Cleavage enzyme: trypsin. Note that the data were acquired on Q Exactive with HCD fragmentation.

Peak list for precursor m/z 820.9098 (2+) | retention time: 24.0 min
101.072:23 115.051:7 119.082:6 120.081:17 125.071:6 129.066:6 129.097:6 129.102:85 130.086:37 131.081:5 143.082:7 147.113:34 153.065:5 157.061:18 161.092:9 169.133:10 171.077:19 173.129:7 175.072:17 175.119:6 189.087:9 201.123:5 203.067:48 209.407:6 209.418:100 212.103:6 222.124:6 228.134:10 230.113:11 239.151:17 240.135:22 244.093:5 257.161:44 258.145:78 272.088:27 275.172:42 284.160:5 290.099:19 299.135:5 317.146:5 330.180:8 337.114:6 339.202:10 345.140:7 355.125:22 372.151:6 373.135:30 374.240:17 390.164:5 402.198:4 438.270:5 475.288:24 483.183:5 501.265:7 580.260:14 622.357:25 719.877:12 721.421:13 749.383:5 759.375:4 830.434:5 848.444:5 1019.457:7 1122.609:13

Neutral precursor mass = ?
With 1.00728 as the proton mass, (m/z − 1.00728) × 2 = 1639.805 Da.

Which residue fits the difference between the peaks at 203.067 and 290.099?
The gap equals 87.032 and corresponds to serine (S), which has a residue mass of 87.032.

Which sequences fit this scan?
SDSTQGSEKVFTVQK
Chance of being right: 99%
Alternative assignments: -

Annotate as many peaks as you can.
- 101.072: Q immonium
- 120.081: F immonium
- 129.102: y(1)-H2O+
- 130.086: y(1)-NH3+
- 147.113: y(1)+
- 161.092: int ST-CO
- 171.077: int ST-H2O
- 173.129: int TV-CO
- 175.072: a(2)+
- 189.087: int ST
- 201.123: int TV
- 203.067: b(2)+
- 212.103: int TQ-H2O
- 228.134: int VQ
- 230.113: int TQ
- 257.161: y(2)-H2O+
- 258.145: y(2)-NH3+
- 272.088: b(3)-H2O+
- 275.172: y(2)+
- 290.099: b(3)+
- 299.135: int STQ-H2O
- 317.146: int STQ
- 373.135: b(4)-H2O+
- 374.240: y(3)+
- 402.198: int GSEK
- 475.288: y(4)+
- 622.357: y(5)+
- 719.877: y(13)++
- 721.421: y(6)+
- 1019.457: b(10)+
- 1122.609: y(10)+

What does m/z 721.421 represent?
At m/z 721.421 the ion is y(6)+, which denotes the last 6 residues (VFTVQK), charge 1+.

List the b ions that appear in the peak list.
b2, b3 and b10.

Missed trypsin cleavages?
1, after K9.